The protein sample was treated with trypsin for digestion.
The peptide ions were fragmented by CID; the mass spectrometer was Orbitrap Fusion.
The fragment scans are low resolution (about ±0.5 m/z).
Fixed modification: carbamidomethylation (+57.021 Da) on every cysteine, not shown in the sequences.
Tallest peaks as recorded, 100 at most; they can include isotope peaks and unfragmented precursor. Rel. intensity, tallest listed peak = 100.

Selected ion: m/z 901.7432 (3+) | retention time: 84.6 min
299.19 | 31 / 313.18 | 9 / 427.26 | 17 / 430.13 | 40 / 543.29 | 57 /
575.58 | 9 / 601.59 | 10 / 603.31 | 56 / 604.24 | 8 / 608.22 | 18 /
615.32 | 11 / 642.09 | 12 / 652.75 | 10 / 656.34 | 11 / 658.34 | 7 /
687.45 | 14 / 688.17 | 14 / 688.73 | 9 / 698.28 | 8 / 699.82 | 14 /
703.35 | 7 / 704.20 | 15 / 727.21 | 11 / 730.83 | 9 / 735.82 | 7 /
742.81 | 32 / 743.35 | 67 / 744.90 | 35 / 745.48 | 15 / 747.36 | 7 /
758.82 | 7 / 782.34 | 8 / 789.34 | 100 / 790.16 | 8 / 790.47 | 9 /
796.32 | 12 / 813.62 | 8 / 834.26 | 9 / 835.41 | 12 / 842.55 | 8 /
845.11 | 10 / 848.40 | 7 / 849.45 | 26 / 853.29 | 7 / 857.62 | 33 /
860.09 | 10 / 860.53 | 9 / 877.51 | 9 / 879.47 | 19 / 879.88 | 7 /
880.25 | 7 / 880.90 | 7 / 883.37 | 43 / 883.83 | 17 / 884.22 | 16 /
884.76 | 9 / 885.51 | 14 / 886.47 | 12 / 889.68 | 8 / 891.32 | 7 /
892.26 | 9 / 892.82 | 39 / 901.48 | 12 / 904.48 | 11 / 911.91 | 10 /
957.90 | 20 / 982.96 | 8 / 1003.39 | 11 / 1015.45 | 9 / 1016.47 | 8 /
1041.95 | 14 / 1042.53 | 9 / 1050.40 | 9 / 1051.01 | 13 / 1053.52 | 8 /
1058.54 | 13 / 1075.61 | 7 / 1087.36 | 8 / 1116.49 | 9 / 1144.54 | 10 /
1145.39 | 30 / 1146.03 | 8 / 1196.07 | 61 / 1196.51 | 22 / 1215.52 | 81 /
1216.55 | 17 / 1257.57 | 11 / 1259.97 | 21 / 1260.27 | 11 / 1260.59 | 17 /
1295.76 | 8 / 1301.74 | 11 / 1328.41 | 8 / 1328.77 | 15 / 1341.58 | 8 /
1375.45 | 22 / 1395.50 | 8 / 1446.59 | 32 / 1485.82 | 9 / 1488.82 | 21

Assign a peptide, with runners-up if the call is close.
IAGATGSYQAHTVACPDVDWPEMAR
Confidence: secure

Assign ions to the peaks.
313.18 b4
603.31 y5
604.24 y5 isotope
608.22 y10++
703.35 b8-H2O
735.82 b15-H2O++
744.90 b15++
789.34 y6
790.16 y6 isotope
849.45 b9
883.37 y15-H2O++
891.32 b18-H2O++
892.82 y15++
904.48 y7
957.90 b19++
982.96 y17-H2O++
1003.39 y8
1041.95 b20-H2O++
1051.01 b20++
1145.39 y20++
1196.07 y21++
1215.52 y10
1216.55 y10 isotope
1257.57 b13
1259.97 y23++
1295.76 y24++
1328.77 b14
1375.45 y11
1446.59 y12
1488.82 b15

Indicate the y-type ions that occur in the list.
y5, y6, y7, y8, y10, y11, y12, y15, y20, y21, y23 and y24.

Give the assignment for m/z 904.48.
m/z 904.48 is assigned as y7, that is, the last 7 residues (DWPEMAR), charge 1+.

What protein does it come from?
Adenylosuccinate lyase (AB1Y20_004926, A0AB34IXG3), residues 210 to 234.